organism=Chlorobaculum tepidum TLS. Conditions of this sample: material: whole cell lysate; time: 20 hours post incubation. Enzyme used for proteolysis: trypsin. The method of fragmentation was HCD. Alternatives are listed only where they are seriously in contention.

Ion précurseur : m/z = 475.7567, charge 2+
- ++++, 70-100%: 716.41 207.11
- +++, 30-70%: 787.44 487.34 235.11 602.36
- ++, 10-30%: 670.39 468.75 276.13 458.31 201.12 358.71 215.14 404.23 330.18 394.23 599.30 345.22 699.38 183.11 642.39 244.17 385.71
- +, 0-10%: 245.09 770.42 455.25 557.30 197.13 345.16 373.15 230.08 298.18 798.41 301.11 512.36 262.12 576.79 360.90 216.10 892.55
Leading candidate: YANDALKR
Conf.: 98%
Alternatives: nothing close
Modifications: none; Calculated mass: 949.4981 Da; Matched intensity: 60%; Bond coverage: 4 of 7; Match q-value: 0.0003; Protein: OmpA family protein (CT1353, Q8KCR0); Position in protein: 215-222; Organism: Chlorobaculum tepidum; Observed mass: 949.499 Da; Termini: one end was not made by the enzyme; Order taken from the database: A5-R8
Peaks accounted for: 207.11 -> a2, 230.08 -> int. ND, 235.11 -> b2, 244.17 -> y4^2, 301.11 -> int. AND, 358.71 -> y6^2, 385.71 -> y7-17^2, 394.23 -> y7^2, 487.34 -> y4, 602.36 -> y5, 699.38 -> y6-17, 716.41 -> y6, 770.42 -> y7-17, 787.44 -> y7